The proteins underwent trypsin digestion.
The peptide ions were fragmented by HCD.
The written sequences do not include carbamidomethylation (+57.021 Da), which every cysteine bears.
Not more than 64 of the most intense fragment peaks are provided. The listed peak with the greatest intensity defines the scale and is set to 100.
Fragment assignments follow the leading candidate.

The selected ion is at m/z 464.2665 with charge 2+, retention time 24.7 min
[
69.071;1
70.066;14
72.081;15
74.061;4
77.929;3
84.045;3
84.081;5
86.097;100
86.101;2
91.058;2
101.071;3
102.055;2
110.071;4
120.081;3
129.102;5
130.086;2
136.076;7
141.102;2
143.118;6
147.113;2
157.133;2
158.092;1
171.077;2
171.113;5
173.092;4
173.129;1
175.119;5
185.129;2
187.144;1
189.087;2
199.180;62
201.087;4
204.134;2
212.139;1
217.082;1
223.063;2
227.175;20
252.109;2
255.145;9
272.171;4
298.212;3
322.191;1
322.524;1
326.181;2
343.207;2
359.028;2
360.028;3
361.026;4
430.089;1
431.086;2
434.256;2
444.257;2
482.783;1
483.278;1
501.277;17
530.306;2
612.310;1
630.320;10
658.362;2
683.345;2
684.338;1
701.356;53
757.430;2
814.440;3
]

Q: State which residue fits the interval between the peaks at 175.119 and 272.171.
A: Difference 97.052, in line with proline (P) (residue mass 97.053).

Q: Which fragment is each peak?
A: 175.119 y_1+ +R | 272.171 y_2+ +P | 343.207 y_3+ +A | 444.257 y_4+ +T | 501.277 y_5+ +G | 630.320 y_6+ +E | 701.356 y_7+ +A | 814.440 y_8+ +I | 227.175 b_2+ +LI | 298.212 b_3+ +A | 158.092 y_1-NH3+ | 255.145 y_2-NH3+ | 326.181 y_3-NH3+ | 612.310 y_6-H2O+ | 683.345 y_7-H2O+ | 199.180 a_2+ | 157.133 int IA-CO | 173.092 int TA | 185.129 int IA | 201.087 int AE | 70.066 Imm-P | 74.061 Imm-T | 84.045 Imm-E-H2O | 86.097 Imm-L/I | 102.055 Imm-E

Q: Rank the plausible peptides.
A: LIAEGTAPR
ID confidence: 99%

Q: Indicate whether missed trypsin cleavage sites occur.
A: No.